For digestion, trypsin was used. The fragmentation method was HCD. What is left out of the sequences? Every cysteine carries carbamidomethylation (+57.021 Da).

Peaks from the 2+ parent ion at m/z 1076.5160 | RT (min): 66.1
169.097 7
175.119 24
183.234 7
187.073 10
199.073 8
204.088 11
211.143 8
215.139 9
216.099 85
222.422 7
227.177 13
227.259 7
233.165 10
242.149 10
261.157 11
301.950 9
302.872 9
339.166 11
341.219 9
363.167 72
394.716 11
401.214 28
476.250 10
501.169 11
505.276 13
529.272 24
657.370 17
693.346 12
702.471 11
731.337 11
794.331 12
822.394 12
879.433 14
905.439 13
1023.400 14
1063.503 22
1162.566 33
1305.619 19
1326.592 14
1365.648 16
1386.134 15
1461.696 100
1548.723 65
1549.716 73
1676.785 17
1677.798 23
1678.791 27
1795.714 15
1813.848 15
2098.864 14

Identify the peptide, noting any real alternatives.
TNFLQSPAMVNAWYQPER
Assignment confidence: 99%

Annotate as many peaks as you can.
mz,ion
1461.696,y12
216.099,b2
1549.716,y13 iso1
363.167,b3
1548.723,y13
1162.566,y9
401.214,y3
1678.791,y14 iso2
175.119,y1
529.272,y4
1677.798,y14 iso1
1063.503,y8
1676.785,y14
261.157,internal FL
233.165,internal FL-CO
476.250,b4
242.149,internal LQ
199.073,b2-NH3
169.097,internal PA

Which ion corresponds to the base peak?
Peak m/z 1461.696 -> y12: the last 12 residues (PAMVNAWYQPER), charge 1+.

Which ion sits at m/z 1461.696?
The ion at m/z 1461.696 is y12, corresponding to the last 12 residues (PAMVNAWYQPER), charge 1+.

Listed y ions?
y1, y3, y4, y8, y9, y12, y13 and y14.